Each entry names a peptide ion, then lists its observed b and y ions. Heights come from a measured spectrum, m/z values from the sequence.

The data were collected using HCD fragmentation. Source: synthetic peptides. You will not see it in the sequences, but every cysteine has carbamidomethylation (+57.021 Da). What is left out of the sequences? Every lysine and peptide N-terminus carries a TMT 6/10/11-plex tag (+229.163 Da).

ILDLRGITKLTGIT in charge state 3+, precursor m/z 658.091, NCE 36
343.25	6	b1
420.78	4	b5(2+)
456.34	4	b2
571.37	79	b3
684.45	2	b4
701.45	100	y11(2+)
815.51	2	y13(2+)

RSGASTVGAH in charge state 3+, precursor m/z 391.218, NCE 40
156.08	100	y1
193.64	3	b1(2+)
227.11	7	y2
265.67	2	b3(2+)
284.14	6	y3
301.18	1	b4(2+)
344.70	7	b5(2+)
383.20	3	y4
386.27	2	b1
395.22	24	b6(2+)
444.76	7	b7(2+)
473.27	10	b8(2+)
530.32	1	b3
601.36	2	b4
688.39	4	b5
789.44	8	b6
888.51	2	b7
945.53	4	b8

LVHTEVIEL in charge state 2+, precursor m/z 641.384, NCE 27
261.14	3	y2
340.72	2	b4(2+)
374.23	4	y3
405.24	39	b5(2+)
442.32	1	b2
454.77	100	b6(2+)
511.32	40	b7(2+)
575.84	61	b8(2+)
579.38	4	b3
680.43	2	b4
809.47	6	b5
908.54	9	b6
1021.62	5	b7

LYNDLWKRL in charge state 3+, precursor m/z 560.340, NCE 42
132.10	2	y1
288.20	5	y2
323.23	2	y3(2+)
343.25	39	b1
416.27	65	y4(2+)
472.82	77	y5(2+)
506.32	24	b2
530.33	3	y6(2+)
587.35	4	y7(2+)
620.36	22	b3
645.46	3	y3
668.88	20	y8(2+)
696.41	11	b7(2+)
735.39	100	b4
848.47	13	b5
944.62	2	y5
1034.55	3	b6
1059.65	1	y6
1173.69	2	y7
1336.76	2	y8